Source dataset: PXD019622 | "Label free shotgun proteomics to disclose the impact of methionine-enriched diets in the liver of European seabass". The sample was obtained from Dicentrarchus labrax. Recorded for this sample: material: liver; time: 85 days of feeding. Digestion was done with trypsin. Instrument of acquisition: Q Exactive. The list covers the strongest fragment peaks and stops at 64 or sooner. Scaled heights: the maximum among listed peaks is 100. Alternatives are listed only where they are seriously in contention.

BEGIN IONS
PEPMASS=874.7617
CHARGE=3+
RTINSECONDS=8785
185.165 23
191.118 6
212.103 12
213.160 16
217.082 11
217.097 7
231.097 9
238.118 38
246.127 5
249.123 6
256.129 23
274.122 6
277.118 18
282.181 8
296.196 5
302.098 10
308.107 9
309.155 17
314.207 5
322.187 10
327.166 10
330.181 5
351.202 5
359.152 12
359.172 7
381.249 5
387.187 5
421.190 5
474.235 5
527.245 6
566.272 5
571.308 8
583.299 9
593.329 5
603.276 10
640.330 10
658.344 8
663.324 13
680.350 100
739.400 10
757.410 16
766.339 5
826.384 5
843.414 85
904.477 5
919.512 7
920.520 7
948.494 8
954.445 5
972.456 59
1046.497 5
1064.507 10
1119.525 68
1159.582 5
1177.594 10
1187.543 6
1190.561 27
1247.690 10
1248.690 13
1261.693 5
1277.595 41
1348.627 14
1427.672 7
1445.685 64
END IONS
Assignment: LVTEQSVFC[+57.0215]LPASAFEYPNFFR
How sure: very strong
Elemental formula: C123H176N28O34S
Calculated monoisotopic mass: 2621.2624 Da
Precursor error: +0.3 ppm
Explained intensity: 84%
Source protein: Tyrosine aminotransferase (tat, A0A8P4GPP5)
Residues: 454-475
Observed mass: 2621.263 Da
Order not fixed by the main ion series: L1-V2, E4-Q5, N19-F20, F21-R22
Marked peaks:
185.165  a2+
212.103  internal PN
213.160  b2+
231.097  internal TE
238.118  internal PAS-H2O
246.127  internal C[+57.0215]L-CO
249.123  internal FE-CO
256.129  internal PAS
274.122  internal C[+57.0215]L
277.118  internal FE
282.181  internal LPA
296.196  b3-H2O+
308.107  internal FC[+57.0215]
314.207  b3+
322.187  y2+
327.166  internal PASA
359.172  internal PNF
421.190  internal FC[+57.0215]L
474.235  internal PASAF
566.272  y4-NH3+
571.308  b5+
583.299  y4+
603.276  internal PASAFE
640.330  b6-H2O+
658.344  b6+
663.324  y5-NH3+
680.350  y5+
739.400  b7-H2O+
757.410  b7+
826.384  y6-NH3+
843.414  y6+
904.477  b8+
954.445  y7-H2O+
972.456  y7+
1046.497  b9-H2O+
1064.507  b9+
1119.525  y8+
1159.582  b10-H2O+
1177.594  b10+
1190.561  y9+
1277.595  y10+
1348.627  y11+
1427.672  y12-H2O+
1445.685  y12+